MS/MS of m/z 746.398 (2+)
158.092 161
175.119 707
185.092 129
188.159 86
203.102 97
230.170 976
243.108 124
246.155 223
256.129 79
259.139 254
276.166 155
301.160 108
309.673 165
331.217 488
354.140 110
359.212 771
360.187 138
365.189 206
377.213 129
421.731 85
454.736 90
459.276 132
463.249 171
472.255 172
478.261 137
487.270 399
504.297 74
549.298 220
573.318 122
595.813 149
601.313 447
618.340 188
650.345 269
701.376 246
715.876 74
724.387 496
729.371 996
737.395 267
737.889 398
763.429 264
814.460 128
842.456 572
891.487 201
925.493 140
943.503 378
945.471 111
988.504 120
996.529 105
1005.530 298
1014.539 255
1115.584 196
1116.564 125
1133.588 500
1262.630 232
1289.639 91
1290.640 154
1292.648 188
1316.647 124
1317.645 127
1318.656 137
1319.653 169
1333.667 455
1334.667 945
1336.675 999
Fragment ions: 175.119 [y1 +R], 276.166 [y2 +T], 377.213 [y3 +T], 478.261 [y4 +T], 549.298 [y5 +A], 650.345 [y6 +T], 763.429 [y7 +L], 891.487 [y8 +Q], 1005.530 [y9 +N], 1133.588 [y10 +Q], 359.212 [b1 +[+229.1629]-E], 487.270 [b2 +Q], 601.313 [b3 +N], 729.371 [b4 +Q], 842.456 [b5 +L], 943.503 [b6 +T], 1014.539 [b7 +A], 1115.584 [b8 +T], 158.092 [y1-NH3], 259.139 [y2-NH3], 360.187 [y3-NH3], 988.504 [y9-NH3], 1116.564 [y10-NH3], 925.493 [b6-H2O], 996.529 [b7-H2O], 331.217 [a1], 459.276 [a2], 573.318 [a3], 701.376 [a4], 814.460 [a5], 737.395 [p-H2O 2+], 737.889 [p-NH3 2+], 185.092 [int(TT-H2O)], 203.102 [int(TT)], 243.108 [int(QN)], 230.170 [tag ion]
Possible peptides: {"[+229.1629]-EQNQLTATTTR": 0.99}
Theoretical neutral mass: 1490.7892 Da
Cleavages seen: 10 of 10
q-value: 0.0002
Taxon: Drosophila melanogaster
Order taken from the database: none

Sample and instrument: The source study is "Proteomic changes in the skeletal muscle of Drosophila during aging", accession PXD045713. This one is from Drosophila melanogaster. Sample details: run type: fraction series; strain: w1118; material: thorax (skeletal muscle), male; mixed conditions: age 1 week and 8 weeks; fraction: 1. The peptides result from digestion with trypsin. The instrument in this experiment was Orbitrap Fusion; ions were fragmented by HCD.